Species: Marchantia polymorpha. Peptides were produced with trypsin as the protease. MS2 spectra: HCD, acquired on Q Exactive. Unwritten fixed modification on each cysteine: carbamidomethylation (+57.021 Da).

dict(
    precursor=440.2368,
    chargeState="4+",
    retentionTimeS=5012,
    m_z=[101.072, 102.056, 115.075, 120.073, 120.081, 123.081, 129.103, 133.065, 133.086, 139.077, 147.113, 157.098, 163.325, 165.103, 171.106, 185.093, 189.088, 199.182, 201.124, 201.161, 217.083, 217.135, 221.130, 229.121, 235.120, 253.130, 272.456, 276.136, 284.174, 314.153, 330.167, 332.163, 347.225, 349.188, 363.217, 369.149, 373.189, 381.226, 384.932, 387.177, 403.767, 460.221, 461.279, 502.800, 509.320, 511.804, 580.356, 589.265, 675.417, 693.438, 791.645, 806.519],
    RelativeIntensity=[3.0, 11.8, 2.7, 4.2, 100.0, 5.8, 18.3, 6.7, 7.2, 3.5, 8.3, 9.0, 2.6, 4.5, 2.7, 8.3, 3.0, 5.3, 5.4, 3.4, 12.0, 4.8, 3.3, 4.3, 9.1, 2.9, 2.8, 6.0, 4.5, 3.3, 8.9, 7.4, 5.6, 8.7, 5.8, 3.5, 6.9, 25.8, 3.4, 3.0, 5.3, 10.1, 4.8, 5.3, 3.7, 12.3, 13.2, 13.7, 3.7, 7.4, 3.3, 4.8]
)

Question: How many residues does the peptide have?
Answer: Residues: 15.

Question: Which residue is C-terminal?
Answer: Residue: lysine (K).

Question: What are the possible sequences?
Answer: SPFQEFTDLLAKPHK
Estimated confidence: 99%

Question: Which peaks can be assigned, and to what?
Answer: 147.113 y1, 284.174 y2, 381.226 y3, 509.320 y4, 580.356 y5, 693.438 y6, 347.225 y6++, 806.519 y7, 403.767 y7++, 461.279 y8++, 511.804 y9++, 185.093 b2, 332.163 b3, 460.221 b4, 589.265 b5, 129.103 y1-H2O, 363.217 y3-H2O, 502.800 y9-H2O++, 314.153 b3-H2O, 157.098 a2, 189.088 TD-CO internal, 201.124 DL-CO internal, 217.083 TD internal, 229.121 DL internal, 235.120 PH internal, 276.136 FQ internal, 330.167 TDL internal, 373.189 PFQ internal, 101.072 imm Q, 102.056 imm E, 120.081 imm F

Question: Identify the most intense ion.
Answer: For m/z 120.081, the assignment is imm F: the immonium ion of phenylalanine.

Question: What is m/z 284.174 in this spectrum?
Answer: Ion y2 is the peak at m/z 284.174: the last 2 residues (HK), charge 1+.

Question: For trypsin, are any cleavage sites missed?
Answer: No missed sites.

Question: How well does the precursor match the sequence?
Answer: The m/z should be 440.2360 in theory, so the error is +1.9 ppm.